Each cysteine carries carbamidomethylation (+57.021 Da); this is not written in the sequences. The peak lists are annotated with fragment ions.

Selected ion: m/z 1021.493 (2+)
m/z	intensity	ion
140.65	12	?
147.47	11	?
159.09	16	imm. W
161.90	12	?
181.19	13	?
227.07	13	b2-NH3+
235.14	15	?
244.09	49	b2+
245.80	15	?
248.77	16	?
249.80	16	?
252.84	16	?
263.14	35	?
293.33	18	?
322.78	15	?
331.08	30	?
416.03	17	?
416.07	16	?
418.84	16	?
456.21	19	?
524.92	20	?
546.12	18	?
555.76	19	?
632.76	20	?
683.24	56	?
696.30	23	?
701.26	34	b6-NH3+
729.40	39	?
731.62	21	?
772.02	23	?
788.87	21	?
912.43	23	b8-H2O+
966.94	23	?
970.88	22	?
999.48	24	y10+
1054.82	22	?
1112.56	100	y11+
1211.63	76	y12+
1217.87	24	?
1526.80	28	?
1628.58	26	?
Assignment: QDSWNSLVLADSHGDIITA
Confidence in the match: tentative, 60%
Could also be: something else - tentative, 40%

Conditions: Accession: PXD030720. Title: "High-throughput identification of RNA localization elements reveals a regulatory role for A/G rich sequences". Biological source: Mus musculus. Proteolysis was carried out with trypsin. The instrument was Q Exactive HF. Note that fragments of known charge are reported as if singly charged.